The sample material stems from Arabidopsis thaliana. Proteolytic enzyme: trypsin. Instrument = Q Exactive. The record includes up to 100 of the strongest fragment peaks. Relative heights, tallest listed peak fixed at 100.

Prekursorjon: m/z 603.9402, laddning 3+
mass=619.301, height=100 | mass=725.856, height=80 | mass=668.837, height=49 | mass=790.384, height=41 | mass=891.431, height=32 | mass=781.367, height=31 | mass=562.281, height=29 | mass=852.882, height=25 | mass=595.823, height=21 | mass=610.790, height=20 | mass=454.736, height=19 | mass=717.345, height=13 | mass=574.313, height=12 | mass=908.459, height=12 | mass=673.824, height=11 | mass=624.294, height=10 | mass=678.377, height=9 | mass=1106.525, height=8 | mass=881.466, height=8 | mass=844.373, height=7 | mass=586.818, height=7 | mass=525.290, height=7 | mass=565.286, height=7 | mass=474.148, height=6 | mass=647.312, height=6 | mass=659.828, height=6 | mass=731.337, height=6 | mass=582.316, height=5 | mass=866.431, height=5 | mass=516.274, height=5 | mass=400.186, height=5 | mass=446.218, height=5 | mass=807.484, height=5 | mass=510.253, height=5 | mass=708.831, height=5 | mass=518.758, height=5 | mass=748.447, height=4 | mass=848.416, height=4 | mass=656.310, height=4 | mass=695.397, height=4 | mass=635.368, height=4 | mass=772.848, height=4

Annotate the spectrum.
y6-NH3++	446.218
y6++	454.736
b4+	474.148
y7-NH3++	510.253
y7++	518.758
y8++	562.281
y9-NH3++	610.790
y9++	619.301
y4-NH3+	647.312
y10-H2O++	659.828
y10++	668.837
y11-NH3++	717.345
y11++	725.856
y12-H2O++	781.367
y12++	790.384
y6-NH3+	891.431
y6+	908.459
y8-NH3+	1106.525

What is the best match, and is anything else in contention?
DDENVNSQPFM[Oxidation]RWR
Confidence: 98%
Alternatives: n/a

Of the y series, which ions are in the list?
y6, y7, y8, y9, y10, y11 and y12.

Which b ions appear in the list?
b4.

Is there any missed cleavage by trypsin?
1 found, after R12.